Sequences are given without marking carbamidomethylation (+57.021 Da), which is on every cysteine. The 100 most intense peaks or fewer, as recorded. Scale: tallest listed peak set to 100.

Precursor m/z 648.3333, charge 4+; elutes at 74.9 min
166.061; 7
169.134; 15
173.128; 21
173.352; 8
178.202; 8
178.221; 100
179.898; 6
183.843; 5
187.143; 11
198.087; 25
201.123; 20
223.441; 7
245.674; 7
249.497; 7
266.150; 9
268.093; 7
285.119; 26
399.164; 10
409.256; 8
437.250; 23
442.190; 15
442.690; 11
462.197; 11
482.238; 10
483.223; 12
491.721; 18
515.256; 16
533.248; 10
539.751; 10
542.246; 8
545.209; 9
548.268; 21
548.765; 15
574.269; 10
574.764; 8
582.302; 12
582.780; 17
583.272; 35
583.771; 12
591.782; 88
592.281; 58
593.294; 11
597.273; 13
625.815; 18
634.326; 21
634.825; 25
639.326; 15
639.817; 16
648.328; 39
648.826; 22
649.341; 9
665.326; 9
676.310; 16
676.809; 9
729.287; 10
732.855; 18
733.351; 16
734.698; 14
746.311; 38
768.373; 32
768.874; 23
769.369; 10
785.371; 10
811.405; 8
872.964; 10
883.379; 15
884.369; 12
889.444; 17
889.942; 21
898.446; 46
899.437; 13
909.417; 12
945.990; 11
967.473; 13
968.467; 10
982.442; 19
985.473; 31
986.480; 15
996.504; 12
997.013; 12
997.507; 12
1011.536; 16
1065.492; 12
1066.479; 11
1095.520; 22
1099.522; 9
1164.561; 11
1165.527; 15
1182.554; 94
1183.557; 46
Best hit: QTAAQVTLK[GG]AISAHFDDSSASSLK, very likely
Formula: C110H180N32O40
Intensity explained: 16%
Bond coverage: 8 of 23
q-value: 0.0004
Protein: Core histone macro-H2A.2 (MACROH2A2, Q9P0M6)
Residues: 324-347
Species: Homo sapiens
Neutral mass: 2589.304 Da
Residues whose order the peaks leave open: Q1-V6, S12-A13, H14-F15, D16-K24
Assignments: 909.417 = y9+ | 597.273 = y11++ | 676.310 = y13++ | 732.855 = y14++ | 768.373 = y15++ | 889.444 = y16++ | 593.294 = y16+++ | 945.990 = y17++ | 996.504 = y18++ | 482.238 = b5-H2O+ | 483.223 = b5-NH3+ | 676.809 = y13++ M+1 | 733.351 = y14++ M+1 | 768.874 = y15++ M+1 | 769.369 = y15++ M+2 | 889.942 = y16++ M+1 | 997.013 = y18++ M+1 | 997.507 = y18++ M+2

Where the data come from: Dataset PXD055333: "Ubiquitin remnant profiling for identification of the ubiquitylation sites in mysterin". Species sampled: Homo sapiens. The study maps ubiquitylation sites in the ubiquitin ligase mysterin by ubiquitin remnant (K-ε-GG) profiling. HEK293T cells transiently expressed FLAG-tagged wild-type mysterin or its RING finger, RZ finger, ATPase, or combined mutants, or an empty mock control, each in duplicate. Recorded for this sample: strain: HEK293T; material: cells; genotype: mysterin ATPase mutant (K2426A/K2775A) overexpression; extract: K-ε-GG ubiquitin remnant peptide enrichment. Protease used: trypsin. Precursors were fragmented using HCD; instrument: Orbitrap Fusion Lumos.